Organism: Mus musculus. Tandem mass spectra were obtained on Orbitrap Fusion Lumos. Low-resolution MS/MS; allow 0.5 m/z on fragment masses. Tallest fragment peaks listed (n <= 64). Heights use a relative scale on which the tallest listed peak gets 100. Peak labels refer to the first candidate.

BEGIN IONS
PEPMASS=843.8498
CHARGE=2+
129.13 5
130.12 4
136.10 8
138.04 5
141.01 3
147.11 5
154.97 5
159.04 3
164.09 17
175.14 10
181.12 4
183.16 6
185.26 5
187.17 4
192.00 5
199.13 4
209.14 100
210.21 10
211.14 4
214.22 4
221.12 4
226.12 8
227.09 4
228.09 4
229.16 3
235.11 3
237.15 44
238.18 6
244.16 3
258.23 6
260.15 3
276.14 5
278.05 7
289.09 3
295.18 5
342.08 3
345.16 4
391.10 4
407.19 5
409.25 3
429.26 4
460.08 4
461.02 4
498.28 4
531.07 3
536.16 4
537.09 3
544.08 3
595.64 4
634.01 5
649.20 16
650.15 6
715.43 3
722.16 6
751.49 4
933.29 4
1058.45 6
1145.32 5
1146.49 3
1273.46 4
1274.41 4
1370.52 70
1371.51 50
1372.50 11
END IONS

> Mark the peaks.
y1+ 175.14, y2+ 278.05, y3+ 407.19, y4+ 536.16, y5+ 649.20, y8+ 1058.45, b2+ 237.15, b4+ 391.10, y2-H2O+ 260.15, a2+ 209.14, y5+ M+1 650.15

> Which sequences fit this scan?
HVPGAS(ph)FFDIEECR
Estimated confidence: 0.99

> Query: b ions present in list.
b2 and b4.

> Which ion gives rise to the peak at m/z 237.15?
For m/z 237.15, the assignment is b2+: the first 2 residues (HV), charge 1+.

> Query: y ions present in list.
y1, y2, y3, y4, y5 and y8.

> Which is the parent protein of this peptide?
Thiosulfate sulfurtransferase (Tst, P52196), residues 52 to 65.